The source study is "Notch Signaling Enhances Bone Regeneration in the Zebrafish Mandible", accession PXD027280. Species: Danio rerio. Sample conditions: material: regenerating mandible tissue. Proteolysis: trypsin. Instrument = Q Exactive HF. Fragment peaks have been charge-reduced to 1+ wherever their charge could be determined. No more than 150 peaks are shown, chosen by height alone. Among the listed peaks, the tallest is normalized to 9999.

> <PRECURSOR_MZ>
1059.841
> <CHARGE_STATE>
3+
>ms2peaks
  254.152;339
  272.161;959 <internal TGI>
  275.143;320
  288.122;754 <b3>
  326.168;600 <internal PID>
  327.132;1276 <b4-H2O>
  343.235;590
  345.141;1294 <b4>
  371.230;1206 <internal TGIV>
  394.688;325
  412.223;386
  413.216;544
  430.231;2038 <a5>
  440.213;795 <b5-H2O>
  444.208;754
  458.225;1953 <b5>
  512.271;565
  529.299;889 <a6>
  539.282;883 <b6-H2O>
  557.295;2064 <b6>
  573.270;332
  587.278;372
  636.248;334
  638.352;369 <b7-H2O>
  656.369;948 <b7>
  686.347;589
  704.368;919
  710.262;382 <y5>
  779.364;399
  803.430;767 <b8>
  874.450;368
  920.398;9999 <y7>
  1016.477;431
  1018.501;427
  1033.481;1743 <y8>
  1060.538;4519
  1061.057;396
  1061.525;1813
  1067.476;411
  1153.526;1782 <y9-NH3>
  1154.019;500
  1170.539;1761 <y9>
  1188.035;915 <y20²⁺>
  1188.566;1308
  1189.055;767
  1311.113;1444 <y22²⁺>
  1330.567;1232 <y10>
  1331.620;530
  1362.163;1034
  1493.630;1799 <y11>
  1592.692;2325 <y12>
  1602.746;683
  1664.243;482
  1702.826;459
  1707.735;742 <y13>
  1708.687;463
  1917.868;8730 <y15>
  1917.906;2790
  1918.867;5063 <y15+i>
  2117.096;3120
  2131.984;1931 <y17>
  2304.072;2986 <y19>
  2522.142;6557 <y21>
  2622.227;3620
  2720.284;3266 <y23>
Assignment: GETGIVVFAGDTLPIDVYC[+57.0215]HLPIMC[+57.0215]EDR
Posterior probability: 99%
Modifications: carbamidomethylation on C19 and carbamidomethylation on C25
Theoretical neutral mass: 3176.4981 Da
Matched intensity: 69%
Backbone bonds with an ion: 17 of 27
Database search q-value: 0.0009
Protein match: H/ACA ribonucleoprotein complex subunit 2-like protein (nhp2, Q6PBV6)
Neutral mass: 3176.501 Da
Order not shown by the fragments: G1-T3, G10-D11, T12-L13, P14-I15, P22-I23, M24-R28